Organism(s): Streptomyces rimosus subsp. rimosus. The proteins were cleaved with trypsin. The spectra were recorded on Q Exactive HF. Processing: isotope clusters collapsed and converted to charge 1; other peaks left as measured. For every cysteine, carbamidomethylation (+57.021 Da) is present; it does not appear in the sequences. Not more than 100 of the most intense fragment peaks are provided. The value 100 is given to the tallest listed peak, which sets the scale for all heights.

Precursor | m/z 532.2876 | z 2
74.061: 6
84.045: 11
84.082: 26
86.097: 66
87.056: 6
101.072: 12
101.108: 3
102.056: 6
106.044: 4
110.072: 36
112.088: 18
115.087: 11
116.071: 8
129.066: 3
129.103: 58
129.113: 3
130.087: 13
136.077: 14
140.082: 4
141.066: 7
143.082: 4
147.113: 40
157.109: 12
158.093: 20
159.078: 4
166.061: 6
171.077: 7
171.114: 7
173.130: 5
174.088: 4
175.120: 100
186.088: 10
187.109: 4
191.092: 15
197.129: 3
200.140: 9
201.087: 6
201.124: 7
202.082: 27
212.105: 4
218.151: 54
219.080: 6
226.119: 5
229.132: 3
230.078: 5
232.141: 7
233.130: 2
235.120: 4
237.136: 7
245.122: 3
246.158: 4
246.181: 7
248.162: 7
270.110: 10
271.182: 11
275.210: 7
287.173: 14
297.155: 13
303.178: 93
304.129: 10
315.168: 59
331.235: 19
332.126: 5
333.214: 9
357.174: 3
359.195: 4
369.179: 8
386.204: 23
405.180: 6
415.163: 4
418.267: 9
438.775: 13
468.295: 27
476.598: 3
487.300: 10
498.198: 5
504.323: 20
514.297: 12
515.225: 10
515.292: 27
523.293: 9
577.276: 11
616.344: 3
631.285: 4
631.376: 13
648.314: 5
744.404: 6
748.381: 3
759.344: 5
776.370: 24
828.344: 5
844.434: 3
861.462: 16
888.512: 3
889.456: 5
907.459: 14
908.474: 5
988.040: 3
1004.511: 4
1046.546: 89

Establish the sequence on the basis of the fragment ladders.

Precursor m/z 532.2876, charge 2+, neutral mass 1062.561 Da.

Beginning at water plus a proton (19.018), read the y ions from the C-terminus:
y1 175.120: +156.102 = R
y(n) 487.300: +312.180 = a stretch of undetermined residues
y(n) 616.344: +129.044 = E
y(n) 744.404: +128.060 = Q
y(n) 907.459: +163.055 = Y
Gap from the last y ion to MH+: 156.11 = R

We read the b series from the N-terminus, starting from a proton (1.007):
b(n) 577.276: +576.269 = a stretch of undetermined residues
b(n) 648.314: +71.038 = A
b(n) 776.370: +128.056 = Q
b(n) 889.456: +113.086 = L/I
From the final b ion to the whole peptide (MH+ minus water): 156.10 = R

The spectrum is assigned to RYQEAQIR, calculated mass 1062.557 Da. Caveat: nothing in these steps tells L from I.

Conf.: 99%
Peak assignments:
y1 175.120
y4 487.300
y5 616.344
y6 744.404
y7 907.459
b4 577.276
b5 648.314
b6 776.370
b7 889.456
y1-H2O 157.109
y1-NH3 158.093
b5-NH3 631.285
b6-NH3 759.344
a1 129.113
a6 748.381
a7 861.462
immonium E-H2O 84.045
immonium L/I 86.097
immonium Q 101.072
immonium E 102.056
immonium R-NH3 112.088
immonium Y 136.077